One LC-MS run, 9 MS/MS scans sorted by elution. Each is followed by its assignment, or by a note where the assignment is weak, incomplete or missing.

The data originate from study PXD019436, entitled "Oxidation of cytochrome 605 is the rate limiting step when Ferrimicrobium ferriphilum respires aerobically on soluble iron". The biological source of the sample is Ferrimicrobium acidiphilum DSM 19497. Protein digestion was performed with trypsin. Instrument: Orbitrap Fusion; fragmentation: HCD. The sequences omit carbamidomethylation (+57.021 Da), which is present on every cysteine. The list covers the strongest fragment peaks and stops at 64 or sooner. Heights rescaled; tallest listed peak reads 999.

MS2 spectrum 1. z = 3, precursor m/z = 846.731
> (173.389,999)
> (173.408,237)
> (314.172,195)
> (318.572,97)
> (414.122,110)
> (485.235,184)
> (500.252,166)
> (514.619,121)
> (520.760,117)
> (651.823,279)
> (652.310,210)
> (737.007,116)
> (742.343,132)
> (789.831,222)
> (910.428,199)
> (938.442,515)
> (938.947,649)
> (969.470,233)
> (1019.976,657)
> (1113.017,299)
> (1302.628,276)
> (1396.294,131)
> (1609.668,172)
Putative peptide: AEIWYGSDSVQPNPAGHAHSGTTR
Assignment confidence: toss-up, 60%
Runners-up: other, toss-up, 40%
Peak annotations: b3 = 314.17 | b4 = 500.25 | y13²⁺ = 651.82 | y21³⁺ = 742.34 | y19²⁺ = 938.44 | y19²⁺ 13C = 938.95 | y20²⁺ = 1019.98 | y21²⁺ = 1113.02 | y13 = 1302.63

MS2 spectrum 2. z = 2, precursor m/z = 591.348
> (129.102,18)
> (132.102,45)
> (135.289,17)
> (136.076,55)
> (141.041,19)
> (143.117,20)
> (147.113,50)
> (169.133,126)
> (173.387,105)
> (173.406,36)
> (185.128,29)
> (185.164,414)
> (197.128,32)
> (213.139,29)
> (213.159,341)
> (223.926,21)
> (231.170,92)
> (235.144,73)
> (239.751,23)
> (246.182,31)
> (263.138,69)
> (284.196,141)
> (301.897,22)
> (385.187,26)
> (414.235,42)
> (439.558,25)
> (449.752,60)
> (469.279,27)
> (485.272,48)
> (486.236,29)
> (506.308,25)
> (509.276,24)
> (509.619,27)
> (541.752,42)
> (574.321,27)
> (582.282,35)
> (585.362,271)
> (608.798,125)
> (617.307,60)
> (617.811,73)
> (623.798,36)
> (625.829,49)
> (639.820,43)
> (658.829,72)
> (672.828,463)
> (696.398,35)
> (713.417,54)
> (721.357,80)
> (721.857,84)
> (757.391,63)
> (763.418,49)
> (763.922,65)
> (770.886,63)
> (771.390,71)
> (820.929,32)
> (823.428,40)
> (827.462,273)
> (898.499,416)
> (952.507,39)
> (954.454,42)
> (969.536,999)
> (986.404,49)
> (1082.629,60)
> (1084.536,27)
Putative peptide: ALVADLLPVDR
Assignment confidence: very likely, 85%
Runners-up: other, long shot, 15%
Peak annotations: b2 = 185.13 | b3 = 284.20 | y7²⁺ = 414.24 | y8²⁺ = 449.75 | y7 = 827.46 | y8 = 898.50

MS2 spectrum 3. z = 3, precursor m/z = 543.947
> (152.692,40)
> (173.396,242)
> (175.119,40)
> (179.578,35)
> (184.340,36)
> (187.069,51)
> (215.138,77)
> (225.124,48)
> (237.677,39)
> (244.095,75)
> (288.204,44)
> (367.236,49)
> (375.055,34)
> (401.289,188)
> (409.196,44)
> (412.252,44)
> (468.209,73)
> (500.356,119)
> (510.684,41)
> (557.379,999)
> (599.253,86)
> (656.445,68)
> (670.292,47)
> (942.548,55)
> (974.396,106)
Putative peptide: ELGEGMAGDNVGVLLR
Assignment confidence: very likely, 90%
Peak annotations: y1 = 175.12 | a2 = 215.14 | b2-H2O = 225.12 | int(GEG) = 244.10 | y2 = 288.20 | y3 = 401.29 | b5-H2O = 468.21 | y4 = 500.36 | y5 = 557.38 | b6-H2O = 599.25 | y6 = 656.45 | b7-H2O = 670.29 | y9 = 942.55 | b10 = 974.40

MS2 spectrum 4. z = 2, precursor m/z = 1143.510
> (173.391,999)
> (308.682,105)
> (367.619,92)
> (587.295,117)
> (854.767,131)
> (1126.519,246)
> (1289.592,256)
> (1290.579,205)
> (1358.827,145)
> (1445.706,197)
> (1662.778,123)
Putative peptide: SYNLM[Oxidation]DTGVYTFEVDTDATK
Assignment confidence: toss-up, 60%
Runners-up: other, toss-up, 40%
Peak annotations: y10 = 1126.52 | y11 = 1289.59 | y13 = 1445.71

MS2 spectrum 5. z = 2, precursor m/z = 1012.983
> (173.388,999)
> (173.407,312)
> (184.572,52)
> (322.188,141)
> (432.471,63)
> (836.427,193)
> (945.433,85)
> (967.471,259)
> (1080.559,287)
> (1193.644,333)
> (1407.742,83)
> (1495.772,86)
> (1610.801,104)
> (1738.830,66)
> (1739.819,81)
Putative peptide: SAQEDSDVLIMSAAVADFR
Assignment confidence: very likely, 90%
Peak annotations: y2 = 322.19 | y8 = 836.43 | b9 = 945.43 | y9 = 967.47 | y10 = 1080.56 | y11 = 1193.64 | y13 = 1407.74 | y16 = 1738.83 | y16 13C = 1739.82

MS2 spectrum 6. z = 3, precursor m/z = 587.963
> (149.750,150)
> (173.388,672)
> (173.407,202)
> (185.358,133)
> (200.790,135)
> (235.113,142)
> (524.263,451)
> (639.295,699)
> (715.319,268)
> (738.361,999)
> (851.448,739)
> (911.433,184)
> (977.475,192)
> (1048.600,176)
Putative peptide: EDEIIDPVIVDFMAR
Assignment confidence: very likely, 90%
Peak annotations: y4 = 524.26 | y5 = 639.30 | b6 = 715.32 | y6 = 738.36 | y7 = 851.45 | b8 = 911.43

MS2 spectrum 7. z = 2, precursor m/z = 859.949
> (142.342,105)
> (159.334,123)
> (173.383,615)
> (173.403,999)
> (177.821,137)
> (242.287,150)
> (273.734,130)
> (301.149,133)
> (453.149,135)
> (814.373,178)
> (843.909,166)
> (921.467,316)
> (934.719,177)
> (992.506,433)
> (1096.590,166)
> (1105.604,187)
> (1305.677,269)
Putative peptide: SNVIEALAWLSM[Oxidation]AAAR
Assignment confidence: very likely, 90%
Peak annotations: b3 = 301.15 | y8 = 921.47 | y9 = 992.51 | y10 = 1105.60 | y12 = 1305.68

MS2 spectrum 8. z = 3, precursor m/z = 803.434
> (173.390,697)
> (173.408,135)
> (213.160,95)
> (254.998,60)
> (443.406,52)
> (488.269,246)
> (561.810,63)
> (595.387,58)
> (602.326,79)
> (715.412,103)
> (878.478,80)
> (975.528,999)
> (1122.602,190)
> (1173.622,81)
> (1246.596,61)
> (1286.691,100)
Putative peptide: VLTPAIEFTSNLFPYLVQAER
Assignment confidence: very likely, 90%
Peak annotations: b2 = 213.16 | y8²⁺ = 488.27 | y9²⁺ = 561.81 | b6 = 595.39 | y5 = 602.33 | y6 = 715.41 | y7 = 878.48 | y8 = 975.53 | y9 = 1122.60 | b11 = 1173.62 | b12 = 1286.69

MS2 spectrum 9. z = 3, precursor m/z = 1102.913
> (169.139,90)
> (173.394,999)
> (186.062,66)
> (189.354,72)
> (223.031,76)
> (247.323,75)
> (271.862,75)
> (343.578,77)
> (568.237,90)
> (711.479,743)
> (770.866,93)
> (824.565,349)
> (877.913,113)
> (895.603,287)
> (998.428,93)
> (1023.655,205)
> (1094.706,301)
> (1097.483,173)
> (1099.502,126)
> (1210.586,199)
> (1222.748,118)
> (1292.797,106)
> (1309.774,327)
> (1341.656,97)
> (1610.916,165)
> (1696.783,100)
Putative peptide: AM[Oxidation]TTFSSQQVLMQAGVGMLSQAQALPQLILK
Assignment confidence: very likely, 90%
Peak annotations: b5 = 568.24 | y6 = 711.48 | y7 = 824.57 | y8 = 895.60 | b9 = 998.43 | y9 = 1023.66 | y10 = 1094.71 | b10 = 1097.48 | b11 = 1210.59 | y11 = 1222.75 | y12 = 1309.77 | y15 = 1610.92 | b16 = 1696.78